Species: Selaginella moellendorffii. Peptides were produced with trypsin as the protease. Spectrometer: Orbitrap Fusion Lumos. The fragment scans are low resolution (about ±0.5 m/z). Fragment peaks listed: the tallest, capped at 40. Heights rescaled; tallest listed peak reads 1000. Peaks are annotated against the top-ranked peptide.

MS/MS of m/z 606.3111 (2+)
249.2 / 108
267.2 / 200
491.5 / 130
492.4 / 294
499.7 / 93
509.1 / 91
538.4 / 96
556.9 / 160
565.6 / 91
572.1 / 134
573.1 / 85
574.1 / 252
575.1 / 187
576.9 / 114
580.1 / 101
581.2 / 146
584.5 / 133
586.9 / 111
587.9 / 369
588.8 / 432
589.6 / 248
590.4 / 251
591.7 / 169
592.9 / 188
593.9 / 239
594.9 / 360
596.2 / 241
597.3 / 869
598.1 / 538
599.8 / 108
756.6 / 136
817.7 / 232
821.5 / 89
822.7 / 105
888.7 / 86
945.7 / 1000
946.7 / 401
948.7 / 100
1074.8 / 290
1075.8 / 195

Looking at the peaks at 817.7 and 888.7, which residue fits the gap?
The gap comes to 71.0. The residue that fits is alanine (A), residue mass 71.0.

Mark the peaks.
491.5  y5
590.4  y6
817.7  y8
888.7  y9
945.7  y10
1074.8  y11
267.2  b2
822.7  b8
249.2  b2-H2O
492.4  b5-NH3
597.3  precursor-H2O(2+)
946.7  y10 isotope
1075.8  y11 isotope

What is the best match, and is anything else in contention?
HEGANLVTGGTR
Estimated probability: 0.99
Alternative assignments: none

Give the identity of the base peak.
The m/z 945.7 peak is y10, meaning the last 10 residues (GANLVTGGTR), charge 1+.